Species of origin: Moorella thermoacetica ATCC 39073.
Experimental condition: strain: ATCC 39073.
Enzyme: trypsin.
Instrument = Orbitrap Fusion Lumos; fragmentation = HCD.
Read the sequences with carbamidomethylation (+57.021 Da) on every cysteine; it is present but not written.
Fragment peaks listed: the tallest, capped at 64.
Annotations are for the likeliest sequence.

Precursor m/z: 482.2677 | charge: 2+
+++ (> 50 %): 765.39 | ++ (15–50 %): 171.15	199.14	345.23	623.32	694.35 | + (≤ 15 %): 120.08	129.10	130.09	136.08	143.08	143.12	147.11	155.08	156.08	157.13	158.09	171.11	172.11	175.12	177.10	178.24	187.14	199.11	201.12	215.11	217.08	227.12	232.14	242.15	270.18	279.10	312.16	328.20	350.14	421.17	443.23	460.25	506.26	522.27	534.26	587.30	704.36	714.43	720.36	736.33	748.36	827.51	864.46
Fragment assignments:
  175.12 y_1+
  232.14 y_2+
  345.23 y_3+
  460.25 y_4+
  623.32 y_5+
  312.16 y_5++
  694.35 y_6+
  765.39 y_7+
  864.46 y_8+
  199.14 b_2+
  270.18 b_3+
  158.09 y_1-NH3+
  215.11 y_2-NH3+
  328.20 y_3-NH3+
  443.23 y_4-NH3+
  748.36 y_7-NH3+
  171.15 a_2+
  143.08 int(AA)
  143.12 int(VA-CO)
  171.11 int(VA)
  242.15 int(VAA)
  279.10 int(YD)
  350.14 int(AYD)
  421.17 int(AAYD)
  136.08 Imm-Y
Putative peptide: VVAAYDIGR
Match confidence: 99%
Bonds covered: 8 of 8 | Observed mass: 962.521 Da